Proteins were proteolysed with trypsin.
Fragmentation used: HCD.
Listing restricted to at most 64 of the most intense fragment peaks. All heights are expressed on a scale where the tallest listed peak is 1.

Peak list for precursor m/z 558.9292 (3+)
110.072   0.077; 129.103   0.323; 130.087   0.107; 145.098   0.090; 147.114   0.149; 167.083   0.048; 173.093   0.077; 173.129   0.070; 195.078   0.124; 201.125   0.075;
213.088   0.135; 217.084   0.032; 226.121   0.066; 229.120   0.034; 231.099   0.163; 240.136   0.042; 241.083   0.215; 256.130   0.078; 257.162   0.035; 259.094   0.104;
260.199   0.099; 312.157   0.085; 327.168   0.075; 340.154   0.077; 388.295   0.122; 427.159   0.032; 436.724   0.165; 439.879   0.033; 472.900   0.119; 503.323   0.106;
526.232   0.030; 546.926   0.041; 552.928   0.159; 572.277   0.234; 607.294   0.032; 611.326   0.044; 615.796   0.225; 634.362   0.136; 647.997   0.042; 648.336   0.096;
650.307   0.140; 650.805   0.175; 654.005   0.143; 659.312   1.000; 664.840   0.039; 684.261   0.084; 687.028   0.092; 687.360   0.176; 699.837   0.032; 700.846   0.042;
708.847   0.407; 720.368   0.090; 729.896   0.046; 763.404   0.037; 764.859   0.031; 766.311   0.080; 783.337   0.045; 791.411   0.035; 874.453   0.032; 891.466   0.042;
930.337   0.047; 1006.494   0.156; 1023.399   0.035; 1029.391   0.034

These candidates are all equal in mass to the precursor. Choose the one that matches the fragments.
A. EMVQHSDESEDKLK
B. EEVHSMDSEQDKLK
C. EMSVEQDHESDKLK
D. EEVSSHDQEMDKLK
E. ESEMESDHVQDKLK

Choose D, EEVSSHDQEMDKLK.

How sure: 99%
Identified fragments: 659.312: y11++; 708.847: y12++; 129.103: y1-H2O; 572.277: y9++; 615.796: y10++; 241.083: b2-H2O; 650.805: y11-NH3++; 231.099: a2; 552.928: precursor-H2O+++; 1006.494: y8; 147.114: y1; 650.307: y11-H2O++; 634.362: y5; 388.295: y3; 472.900: y12+++; 130.087: y1-NH3; 503.323: y4; 259.094: b2; 260.199: y2; 766.311: b7-H2O; 110.072: imm. H; 340.154: b3-H2O; 201.125: internal EV-CO; 891.466: y7; 763.404: y6; 1023.399: b9-H2O; 229.120: internal EV; 439.879: y11+++; 427.159: internal SSHD; 699.837: y12-H2O++; 764.859: y13-NH3++